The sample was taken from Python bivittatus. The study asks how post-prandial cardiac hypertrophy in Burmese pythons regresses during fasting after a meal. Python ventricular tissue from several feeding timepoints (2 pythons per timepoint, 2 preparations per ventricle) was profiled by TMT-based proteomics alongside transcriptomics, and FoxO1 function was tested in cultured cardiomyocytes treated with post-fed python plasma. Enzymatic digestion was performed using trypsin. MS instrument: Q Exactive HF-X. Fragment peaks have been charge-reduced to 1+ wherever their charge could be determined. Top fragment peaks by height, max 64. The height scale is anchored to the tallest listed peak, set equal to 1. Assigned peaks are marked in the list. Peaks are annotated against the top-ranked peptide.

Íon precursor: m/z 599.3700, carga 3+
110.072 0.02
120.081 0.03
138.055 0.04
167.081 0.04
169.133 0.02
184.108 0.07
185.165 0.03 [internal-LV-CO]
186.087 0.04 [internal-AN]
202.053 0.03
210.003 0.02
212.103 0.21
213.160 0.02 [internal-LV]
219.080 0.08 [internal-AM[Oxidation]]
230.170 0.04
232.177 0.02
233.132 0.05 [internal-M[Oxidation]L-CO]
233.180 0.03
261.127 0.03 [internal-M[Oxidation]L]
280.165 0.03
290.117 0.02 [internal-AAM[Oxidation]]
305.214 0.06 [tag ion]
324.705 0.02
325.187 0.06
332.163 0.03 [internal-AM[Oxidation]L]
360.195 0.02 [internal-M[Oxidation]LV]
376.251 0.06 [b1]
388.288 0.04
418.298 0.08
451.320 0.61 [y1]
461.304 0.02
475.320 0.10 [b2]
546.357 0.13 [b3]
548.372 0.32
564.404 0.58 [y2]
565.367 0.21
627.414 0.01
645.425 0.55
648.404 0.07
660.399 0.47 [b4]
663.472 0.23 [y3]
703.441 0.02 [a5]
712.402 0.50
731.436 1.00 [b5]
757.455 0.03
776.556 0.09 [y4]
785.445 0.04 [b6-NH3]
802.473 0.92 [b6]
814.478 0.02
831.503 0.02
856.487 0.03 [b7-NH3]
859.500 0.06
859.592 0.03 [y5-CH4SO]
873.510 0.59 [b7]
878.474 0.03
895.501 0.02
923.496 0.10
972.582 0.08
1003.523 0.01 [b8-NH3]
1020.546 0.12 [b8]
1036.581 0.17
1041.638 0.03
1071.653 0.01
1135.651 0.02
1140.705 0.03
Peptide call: [TMTpro]-AVANAAAM[Oxidation]LVLK[TMTpro]
Posterior probability: 99%
Other contenders: none found
PTMs: a TMTpro tag on the N-terminus, oxidation on M8 and a TMTpro tag on K12 | Calculated mass: 1795.0887 Da | Matched intensity: 64% | Backbone bonds with an ion: 11 of 11 | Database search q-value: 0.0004 | Organism: Python bivittatus | Neutral mass: 1795.088 Da